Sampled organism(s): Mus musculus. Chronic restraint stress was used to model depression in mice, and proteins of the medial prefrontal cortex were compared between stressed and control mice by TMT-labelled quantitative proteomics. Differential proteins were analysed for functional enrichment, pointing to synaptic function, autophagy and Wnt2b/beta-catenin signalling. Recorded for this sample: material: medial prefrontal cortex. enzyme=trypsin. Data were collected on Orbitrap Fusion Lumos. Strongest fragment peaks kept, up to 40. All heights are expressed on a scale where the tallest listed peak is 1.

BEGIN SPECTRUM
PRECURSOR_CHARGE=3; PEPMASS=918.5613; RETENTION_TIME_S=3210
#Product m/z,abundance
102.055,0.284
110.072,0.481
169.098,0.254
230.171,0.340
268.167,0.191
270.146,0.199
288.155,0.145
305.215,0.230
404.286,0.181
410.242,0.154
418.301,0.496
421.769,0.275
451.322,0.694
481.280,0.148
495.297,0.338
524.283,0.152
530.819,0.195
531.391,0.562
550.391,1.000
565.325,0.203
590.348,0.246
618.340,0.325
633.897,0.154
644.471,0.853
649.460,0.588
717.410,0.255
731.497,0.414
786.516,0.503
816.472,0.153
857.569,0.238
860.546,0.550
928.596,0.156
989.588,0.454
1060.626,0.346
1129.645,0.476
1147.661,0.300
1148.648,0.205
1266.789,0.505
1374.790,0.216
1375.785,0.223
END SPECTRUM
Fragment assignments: y2+ (550.391); b3+ (644.471); y1+ (451.322); y3+ (649.460); b2+ (531.391); b5+ (860.546); y10+ (1266.789); y4+ (786.516); b1+ (418.301); imm H (110.072); b8-H2O+ (1129.645); b6+ (989.588); b4+ (731.497); b7+ (1060.626); b8+ (1147.661); imm E (102.055); internal PA (169.098); intact tag (305.215); b10+ 13C (1375.785); b10+ (1374.790); internal PAV (268.167); y6+ (928.596); y10++ (633.897); internal PAVAA (410.242); internal PAVAAA (481.280)
Sequences that fit: {"(+304.21)-LLLSEEASLNIPAVAAAHVVK(+304.21)": "high, 90%"}
Chemical formula: C113[13C]14H215N27[15N]4O35 | Calculated monoisotopic mass: 2752.6348 Da | Cleavages seen: 15 of 20 | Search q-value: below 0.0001 | Measured neutral mass: 2752.662 Da | Residues whose order the peaks leave open: L9-N10, P12-A15